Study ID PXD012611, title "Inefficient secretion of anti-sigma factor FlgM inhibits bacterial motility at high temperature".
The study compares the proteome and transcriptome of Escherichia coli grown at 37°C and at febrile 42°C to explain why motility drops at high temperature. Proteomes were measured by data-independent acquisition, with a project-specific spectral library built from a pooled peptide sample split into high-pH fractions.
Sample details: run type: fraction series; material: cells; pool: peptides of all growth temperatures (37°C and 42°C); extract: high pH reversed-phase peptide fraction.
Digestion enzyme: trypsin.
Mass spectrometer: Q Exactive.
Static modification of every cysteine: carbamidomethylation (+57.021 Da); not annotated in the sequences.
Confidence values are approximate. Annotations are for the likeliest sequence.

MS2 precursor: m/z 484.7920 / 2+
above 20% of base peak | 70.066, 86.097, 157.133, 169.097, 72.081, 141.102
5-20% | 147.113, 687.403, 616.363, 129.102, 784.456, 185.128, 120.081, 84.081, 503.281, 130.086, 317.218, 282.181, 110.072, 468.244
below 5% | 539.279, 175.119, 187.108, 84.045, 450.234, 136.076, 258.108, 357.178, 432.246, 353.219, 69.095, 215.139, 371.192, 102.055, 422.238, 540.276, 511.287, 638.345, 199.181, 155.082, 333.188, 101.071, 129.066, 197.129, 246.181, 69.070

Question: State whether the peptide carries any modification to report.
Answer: No, none.

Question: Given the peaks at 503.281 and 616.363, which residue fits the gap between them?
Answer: The gap equals 113.082 and corresponds to leucine or isoleucine (L/I), which has a residue mass of 113.084.

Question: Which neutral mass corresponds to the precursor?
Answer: Taking the proton mass 1.00728 off the m/z and then multiplying by 2 gives 967.569 Da.

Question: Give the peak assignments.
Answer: 147.113 (y1) | 246.181 (y2) | 317.218 (y3) | 432.246 (y4) | 503.281 (y5) | 616.363 (y6) | 687.403 (y7) | 784.456 (y8) | 185.128 (b2) | 282.181 (b3) | 353.219 (b4) | 129.102 (y1-H2O) | 130.086 (y1-NH3) | 157.133 (a2) | 141.102 (internal PA-CO) | 169.097 (internal PA) | 258.108 (internal ADA) | 357.178 (internal ADAV) | 371.192 (internal AIAD) | 468.244 (internal PAIAD) | 539.279 (internal PAIADA) | 70.066 (imm. P) | 72.081 (imm. V) | 84.081 (imm. K-NH3) | 86.097 (imm. L/I)

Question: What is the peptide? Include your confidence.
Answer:
#1 ALPAIADAVK (99%)

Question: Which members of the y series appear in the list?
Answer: y1, y2, y3, y4, y5, y6, y7 and y8.